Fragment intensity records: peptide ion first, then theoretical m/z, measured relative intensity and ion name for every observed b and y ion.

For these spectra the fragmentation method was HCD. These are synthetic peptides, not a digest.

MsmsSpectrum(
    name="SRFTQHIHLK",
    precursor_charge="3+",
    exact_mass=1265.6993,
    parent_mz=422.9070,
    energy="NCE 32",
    msms=[(147.113, 999, "y(1)"), (244.140, 146, "b(2)"), (246.632, 22, "b(4) 2+"), (260.197, 438, "y(2)"), (324.203, 135, "y(5) 2+"), (379.191, 629, "b(6) 2+"), (391.209, 112, "b(3)"), (397.256, 494, "y(3)"), (435.733, 146, "b(7) 2+"), (492.257, 258, "b(4)"), (504.262, 494, "b(8) 2+"), (510.340, 236, "y(4)"), (560.804, 67, "b(9) 2+"), (620.315, 775, "b(5)"), (647.399, 168, "y(5)"), (757.374, 573, "b(6)"), (870.458, 842, "b(7)")]
)

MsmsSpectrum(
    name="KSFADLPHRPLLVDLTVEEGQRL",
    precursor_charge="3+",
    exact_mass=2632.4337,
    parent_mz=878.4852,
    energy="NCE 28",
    msms=[(434.240, 71, "b(4)"), (473.283, 143, "y(4)"), (549.267, 214, "b(5)"), (602.326, 143, "y(5)"), (662.351, 214, "b(6)"), (688.396, 143, "b(12) 2+"), (731.368, 214, "y(6)"), (737.930, 143, "b(13) 2+"), (795.444, 357, "b(14) 2+"), (830.437, 143, "y(7)"), (851.986, 143, "b(15) 2+"), (902.509, 143, "b(16) 2+"), (931.484, 214, "y(8)"), (986.552, 999, "y(17) 2+"), (1043.094, 571, "y(18) 2+"), (1044.568, 214, "y(9)"), (1100.608, 214, "y(19) 2+"), (1136.126, 214, "y(20) 2+"), (1159.595, 143, "y(10)"), (1209.661, 143, "y(21) 2+"), (1253.177, 285, "y(22) 2+")]
)

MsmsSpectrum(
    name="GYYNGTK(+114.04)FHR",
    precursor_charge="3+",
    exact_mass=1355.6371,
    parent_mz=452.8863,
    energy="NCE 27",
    msms=[(175.119, 260, "y(1)"), (221.092, 150, "b(2)"), (312.178, 110, "y(2)"), (351.196, 40, "y(4) 2+"), (401.720, 60, "y(5) 2+"), (430.230, 440, "y(6) 2+"), (459.246, 250, "y(3)"), (487.252, 629, "y(7) 2+"), (568.783, 999, "y(8) 2+"), (701.384, 110, "y(4)"), (802.432, 70, "y(5)"), (859.453, 270, "y(6)")]
)

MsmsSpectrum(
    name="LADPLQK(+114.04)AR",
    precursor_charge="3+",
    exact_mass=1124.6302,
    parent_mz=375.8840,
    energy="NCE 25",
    msms=[(175.119, 70, "y(1)"), (185.128, 160, "b(2)"), (244.651, 10, "y(3) 2+"), (246.156, 210, "y(2)"), (300.155, 190, "b(3)"), (308.680, 30, "y(4) 2+"), (365.222, 40, "y(5) 2+"), (397.208, 200, "b(4)"), (413.748, 999, "y(6) 2+"), (471.262, 190, "y(7) 2+"), (488.294, 529, "y(3)"), (506.780, 60, "y(8) 2+"), (510.292, 80, "b(5)"), (616.353, 609, "y(4)"), (638.351, 20, "b(6)"), (729.437, 140, "y(5)"), (826.489, 80, "y(6)")]
)

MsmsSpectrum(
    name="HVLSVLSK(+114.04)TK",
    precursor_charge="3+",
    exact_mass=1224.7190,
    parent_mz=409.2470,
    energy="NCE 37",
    msms=[(147.113, 120, "y(1)"), (237.135, 999, "b(2)"), (248.160, 400, "y(2)"), (350.219, 330, "b(3)"), (437.251, 450, "b(4)"), (490.298, 320, "y(3)"), (536.319, 150, "b(5)"), (540.314, 10, "b(9) 2+"), (577.330, 819, "y(4)"), (649.403, 10, "b(6)"), (690.414, 170, "y(5)")]
)

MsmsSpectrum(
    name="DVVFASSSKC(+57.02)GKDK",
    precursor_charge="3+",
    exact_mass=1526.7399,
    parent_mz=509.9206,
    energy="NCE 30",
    msms=[(147.113, 30, "y(1)"), (215.103, 390, "b(2)"), (262.140, 50, "y(2)"), (314.171, 80, "b(3)"), (411.711, 20, "y(7) 2+"), (447.256, 10, "y(4)"), (455.227, 20, "y(8) 2+"), (461.239, 20, "b(4)"), (498.743, 150, "y(9) 2+"), (532.277, 30, "b(5)"), (534.261, 330, "y(10) 2+"), (607.287, 50, "y(5)"), (607.795, 739, "y(11) 2+"), (657.330, 999, "y(12) 2+"), (735.382, 20, "y(6)"), (822.414, 30, "y(7)"), (909.446, 40, "y(8)"), (996.478, 80, "y(9)"), (1067.515, 70, "y(10)")]
)

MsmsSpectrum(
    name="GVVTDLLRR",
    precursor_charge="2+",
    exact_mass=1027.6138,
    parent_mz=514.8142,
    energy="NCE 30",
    msms=[(157.097, 250, "b(2)"), (175.119, 569, "y(1)"), (256.166, 180, "b(3)"), (279.198, 999, "y(4) 2+"), (331.220, 40, "y(2)"), (336.711, 60, "y(5) 2+"), (357.213, 60, "b(4)"), (387.235, 190, "y(6) 2+"), (427.758, 10, "b(8) 2+"), (436.769, 440, "y(7) 2+"), (444.304, 70, "y(3)"), (472.240, 50, "b(5)"), (486.303, 50, "y(8) 2+"), (557.388, 180, "y(4)"), (585.324, 40, "b(6)"), (672.415, 100, "y(5)"), (698.408, 50, "b(7)"), (773.463, 240, "y(6)"), (854.509, 380, "b(8)"), (872.531, 260, "y(7)")]
)

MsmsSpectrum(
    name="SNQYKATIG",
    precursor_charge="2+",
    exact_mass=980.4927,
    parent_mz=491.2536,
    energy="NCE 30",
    msms=[(189.123, 529, "y(2)"), (202.082, 699, "b(2)"), (290.171, 30, "y(3)"), (330.141, 350, "b(3)"), (346.672, 50, "b(6) 2+"), (361.208, 40, "y(4)"), (397.196, 90, "b(7) 2+"), (447.738, 40, "y(8) 2+"), (489.303, 380, "y(5)"), (493.204, 180, "b(4)"), (652.366, 639, "y(6)"), (692.336, 180, "b(6)"), (780.425, 310, "y(7)"), (793.384, 999, "b(7)")]
)

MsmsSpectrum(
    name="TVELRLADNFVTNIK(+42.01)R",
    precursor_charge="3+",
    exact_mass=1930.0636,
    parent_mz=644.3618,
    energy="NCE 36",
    msms=[(175.119, 200, "y(1)"), (201.123, 180, "b(2)"), (300.179, 10, "b(5) 2+"), (330.166, 20, "b(3)"), (345.224, 100, "y(2)"), (458.309, 110, "y(3)"), (506.775, 20, "b(9) 2+"), (517.293, 10, "y(8) 2+"), (572.352, 230, "y(4)"), (580.309, 20, "b(10) 2+"), (599.351, 50, "b(5)"), (673.399, 999, "y(5)"), (744.918, 20, "y(12) 2+"), (772.468, 350, "y(6)"), (783.472, 40, "b(7)"), (801.460, 110, "y(13) 2+"), (865.981, 350, "y(14) 2+"), (898.499, 280, "b(8)"), (919.536, 40, "y(7)"), (1012.542, 450, "b(9)"), (1033.579, 70, "y(8)"), (1159.611, 210, "b(10)")]
)